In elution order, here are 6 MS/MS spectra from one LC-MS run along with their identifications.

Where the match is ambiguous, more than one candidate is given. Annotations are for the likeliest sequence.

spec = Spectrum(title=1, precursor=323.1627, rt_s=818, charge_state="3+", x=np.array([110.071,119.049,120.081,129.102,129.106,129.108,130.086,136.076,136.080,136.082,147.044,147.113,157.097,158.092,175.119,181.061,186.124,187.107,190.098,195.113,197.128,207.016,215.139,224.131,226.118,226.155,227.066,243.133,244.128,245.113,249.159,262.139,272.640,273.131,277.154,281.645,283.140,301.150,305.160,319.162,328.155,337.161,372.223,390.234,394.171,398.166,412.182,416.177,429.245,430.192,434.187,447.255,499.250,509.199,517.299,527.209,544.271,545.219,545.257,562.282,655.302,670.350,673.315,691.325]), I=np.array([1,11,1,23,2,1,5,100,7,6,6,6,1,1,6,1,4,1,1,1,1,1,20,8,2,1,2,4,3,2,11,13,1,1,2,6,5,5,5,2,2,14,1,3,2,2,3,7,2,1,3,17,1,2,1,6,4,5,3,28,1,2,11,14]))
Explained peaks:
147.113 → y1 +K
262.139 → y2 +D
390.234 → y3 +K
447.255 → y4 +G
224.131 → y4(2+)
562.282 → y5 +N(+0.98)
281.645 → y5(2+)
691.325 → y6 +E
277.154 → b2 +YL
129.102 → y1-H2O
130.086 → y1-NH3
244.128 → y2-H2O
245.113 → y2-NH3
372.223 → y3-H2O
187.107 → y3-NH3(2+)
429.245 → y4-H2O
544.271 → y5-H2O
545.257 → y5-NH3
272.640 → y5-H2O(2+)
273.131 → y5-NH3(2+)
673.315 → y6-H2O
337.161 → y6-H2O(2+)
249.159 → a2
186.124 → int. GK
215.139 → int. LE-CO
243.133 → int. LE
301.150 → int. N(+0.98)GK
416.177 → int. N(+0.98)GKD
430.192 → int. EN(+0.98)GK
136.076 → imm Y
Proposed sequence: YLEN(+0.98)GKDK
Match confidence: almost certain
Alternative assignments: none
Error: +0.5 ppm
Order taken from the database: Y1-L2

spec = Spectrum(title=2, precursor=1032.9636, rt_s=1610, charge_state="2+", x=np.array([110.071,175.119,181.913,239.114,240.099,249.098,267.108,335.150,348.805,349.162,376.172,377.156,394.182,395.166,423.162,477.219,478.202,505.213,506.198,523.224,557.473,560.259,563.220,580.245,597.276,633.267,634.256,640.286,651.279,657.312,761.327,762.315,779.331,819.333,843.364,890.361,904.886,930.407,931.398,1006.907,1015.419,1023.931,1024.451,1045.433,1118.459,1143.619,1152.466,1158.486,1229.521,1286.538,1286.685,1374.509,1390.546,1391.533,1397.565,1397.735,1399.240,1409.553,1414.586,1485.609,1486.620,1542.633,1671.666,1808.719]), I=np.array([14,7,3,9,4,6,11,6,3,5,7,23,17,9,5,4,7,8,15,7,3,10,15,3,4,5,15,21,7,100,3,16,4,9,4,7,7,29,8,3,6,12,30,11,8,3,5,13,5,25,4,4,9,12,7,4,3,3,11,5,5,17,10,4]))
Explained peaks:
175.119 → y1 +R
335.150 → y2 +C(+57.02)
560.259 → y4 +PQ
657.312 → y5 +P
843.364 → y7 +GE
930.407 → y8 +S
1045.433 → y9 +D
904.886 → y17(2+)
394.182 → b3 +QQH
523.224 → b4 +E
580.245 → b5 +G
651.279 → b6 +A
779.331 → b7 +Q
640.286 → b13(2+)
239.114 → b2-H2O
240.099 → b2-NH3
376.172 → b3-H2O
377.156 → b3-NH3
505.213 → b4-H2O
506.198 → b4-NH3
563.220 → b5-NH3
633.267 → b6-H2O
634.256 → b6-NH3
761.327 → b7-H2O
762.315 → b7-NH3
819.333 → b8-NH3
890.361 → b9-NH3
1024.451 → precursor-NH3(2+)
249.098 → int. HE-H2O
267.108 → int. HE
395.166 → int. QHE
110.071 → imm H
Proposed sequence: QQHEGAQGALDSGEPPQC(+57.02)R
Match confidence: almost certain
Alternative assignments: none
Error: +2.3 ppm
Order taken from the database: G8-L10, P16-Q17

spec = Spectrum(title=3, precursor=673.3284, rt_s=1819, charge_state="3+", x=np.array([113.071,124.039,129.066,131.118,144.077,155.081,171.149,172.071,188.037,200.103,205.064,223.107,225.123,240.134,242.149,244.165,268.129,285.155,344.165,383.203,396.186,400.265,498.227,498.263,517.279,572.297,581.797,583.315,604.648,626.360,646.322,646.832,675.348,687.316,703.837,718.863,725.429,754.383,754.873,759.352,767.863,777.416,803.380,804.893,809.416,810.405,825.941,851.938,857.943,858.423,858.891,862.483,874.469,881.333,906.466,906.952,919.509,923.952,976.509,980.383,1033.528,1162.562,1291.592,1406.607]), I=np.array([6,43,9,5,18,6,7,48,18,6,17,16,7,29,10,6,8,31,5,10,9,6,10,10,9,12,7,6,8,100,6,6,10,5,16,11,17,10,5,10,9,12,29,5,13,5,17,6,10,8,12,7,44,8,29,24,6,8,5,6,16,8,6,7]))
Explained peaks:
244.165 → y2 +PK
400.265 → y3 +R
626.360 → y5 +PE
725.429 → y6 +V
862.483 → y7 +H
919.509 → y8 +G
517.279 → y10(2+) +GG
581.797 → y11(2+) +E
646.322 → y12(2+) +E
703.837 → y13(2+) +D
767.863 → y14(2+) +Q
803.380 → y15(2+) +A
923.952 → y17(2+) +LQ
172.071 → b1 +(+43.01)-Q
285.155 → b2 +L
759.352 → y14-NH3(2+)
858.891 → y16-NH3(2+)
268.129 → b2-NH3
396.186 → b3-NH3
144.077 → a1
200.103 → int. QA
242.149 → int. LQ
383.203 → int. PER
Proposed sequence: (+43.01)-QLQAQDEEGGGHVPERPK
Match confidence: almost certain
Alternative assignments: none
Error: +1.0 ppm
Order taken from the database: P14-E15, P17-K18

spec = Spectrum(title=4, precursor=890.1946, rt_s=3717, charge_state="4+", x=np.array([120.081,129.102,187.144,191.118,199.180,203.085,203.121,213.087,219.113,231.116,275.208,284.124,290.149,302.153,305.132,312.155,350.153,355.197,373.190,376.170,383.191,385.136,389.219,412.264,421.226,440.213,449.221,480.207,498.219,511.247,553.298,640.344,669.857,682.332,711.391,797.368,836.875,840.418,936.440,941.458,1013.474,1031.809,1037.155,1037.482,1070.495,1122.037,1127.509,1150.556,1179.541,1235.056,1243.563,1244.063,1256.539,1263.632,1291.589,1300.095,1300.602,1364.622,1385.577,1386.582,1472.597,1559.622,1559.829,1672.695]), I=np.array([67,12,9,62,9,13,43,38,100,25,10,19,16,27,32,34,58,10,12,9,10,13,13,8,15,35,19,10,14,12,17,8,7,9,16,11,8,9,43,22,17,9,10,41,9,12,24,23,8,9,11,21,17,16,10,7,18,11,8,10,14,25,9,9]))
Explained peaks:
275.208 → y2 +KK
412.264 → y3 +H
640.344 → y5 +NN
711.391 → y6 +A
840.418 → y7 +E
219.113 → b2 +FA
350.153 → b3 +M
449.221 → b4 +V
129.102 → y1-H2O
941.458 → b9-H2O
1300.602 → b25-NH3(2+)
191.118 → a2
421.226 → a4
284.124 → int. APD
302.153 → int. AMV
312.155 → int. PDV
373.190 → int. AMVA
383.191 → int. VAPD
440.213 → int. PDVQ
553.298 → int. PDVQI
120.081 → imm F
Proposed sequence: FAMVAPDVQIEDGKGTILISSEEGETEANNHKK
Match confidence: highly likely
Alternative assignments: none
Error: +3.9 ppm
Order taken from the database: F1-A2, A5-T26

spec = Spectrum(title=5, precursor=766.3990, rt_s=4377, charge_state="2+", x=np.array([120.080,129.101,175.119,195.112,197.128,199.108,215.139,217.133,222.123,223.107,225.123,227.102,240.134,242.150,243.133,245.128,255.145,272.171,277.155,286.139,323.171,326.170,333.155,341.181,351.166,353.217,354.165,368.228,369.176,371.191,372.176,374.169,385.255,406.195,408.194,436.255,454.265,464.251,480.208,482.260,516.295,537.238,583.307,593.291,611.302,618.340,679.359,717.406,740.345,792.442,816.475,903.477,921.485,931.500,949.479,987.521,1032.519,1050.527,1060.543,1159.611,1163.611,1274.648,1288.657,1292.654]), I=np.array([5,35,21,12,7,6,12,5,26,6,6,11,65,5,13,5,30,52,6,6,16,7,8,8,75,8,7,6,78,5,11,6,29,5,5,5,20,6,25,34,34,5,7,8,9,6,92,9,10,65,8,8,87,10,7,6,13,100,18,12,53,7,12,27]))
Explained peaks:
175.119 → y1 +R
272.171 → y2 +P
385.255 → y3 +L
516.295 → y4 +M
679.359 → y5 +Y
792.442 → y6 +I
921.485 → y7 +E
1050.527 → y8 +E
1163.611 → y9 +L
1292.654 → y10 +E
240.134 → b2 +(-17.03)-QK
369.176 → b3 +E
482.260 → b4 +L
611.302 → b5 +E
740.345 → b6 +E
255.145 → y2-NH3
368.228 → y3-NH3
903.477 → y7-H2O
1032.519 → y8-H2O
1274.648 → y10-H2O
222.123 → b2-H2O
223.107 → b2-NH3
351.166 → b3-H2O
464.251 → b4-H2O
593.291 → b5-H2O
341.181 → a3
454.265 → a4
583.307 → a5
215.139 → int. EL-CO
225.123 → int. EL-H2O
243.133 → int. EL
277.155 → int. IY
354.165 → int. ELE-H2O
372.176 → int. ELE
406.195 → int. EIY
408.194 → int. IYM
537.238 → int. EIYM
Proposed sequence: (-17.03)-QKELEEIYMLPR
Match confidence: almost certain
Alternative assignments: none
Error: +5.4 ppm
Order taken from the database: Q1-K2

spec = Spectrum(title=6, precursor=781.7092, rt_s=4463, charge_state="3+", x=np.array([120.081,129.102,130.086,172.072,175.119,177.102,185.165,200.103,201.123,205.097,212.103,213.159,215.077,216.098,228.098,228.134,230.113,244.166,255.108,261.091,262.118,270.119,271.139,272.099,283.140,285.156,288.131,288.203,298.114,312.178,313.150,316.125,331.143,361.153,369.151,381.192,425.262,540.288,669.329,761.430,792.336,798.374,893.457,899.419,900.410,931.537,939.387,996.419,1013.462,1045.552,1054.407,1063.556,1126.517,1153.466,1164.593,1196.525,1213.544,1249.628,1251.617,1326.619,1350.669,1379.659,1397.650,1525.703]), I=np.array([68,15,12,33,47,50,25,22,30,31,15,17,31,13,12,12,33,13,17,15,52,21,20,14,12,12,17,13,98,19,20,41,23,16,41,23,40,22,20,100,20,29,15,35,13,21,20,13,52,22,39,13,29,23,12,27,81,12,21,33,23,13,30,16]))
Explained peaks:
175.119 → y1 +R
312.178 → y2 +H
425.262 → y3 +I
540.288 → y4 +D
669.329 → y5 +E
798.374 → y6 +E
899.419 → y7 +T
1013.462 → y8 +N
215.077 → b2 +(+43.01)-GN
316.125 → b3 +T
298.114 → b3-H2O
369.151 → b4-H2O
288.131 → a3
271.139 → int. AQA
331.143 → int. QMA
361.153 → int. TQM
Proposed sequence: (+43.01)-GNTATQMAQALSLNTEEDIHR
Match confidence: almost certain
Alternative assignments: none
Error: +5.8 ppm
Order taken from the database: G1-N2, A4-L13

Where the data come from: Sample origin: Homo sapiens. Conditions of this sample: clinical group: histologically normal; time: adult; material: CD8+ T cells; extract: basic reversed-phase peptide fractionation; method: basic reversed-phase fractionation, LTQ Orbitrap Elite; fraction: 14. Digestion protease: trypsin. Spectra were acquired by HCD fragmentation.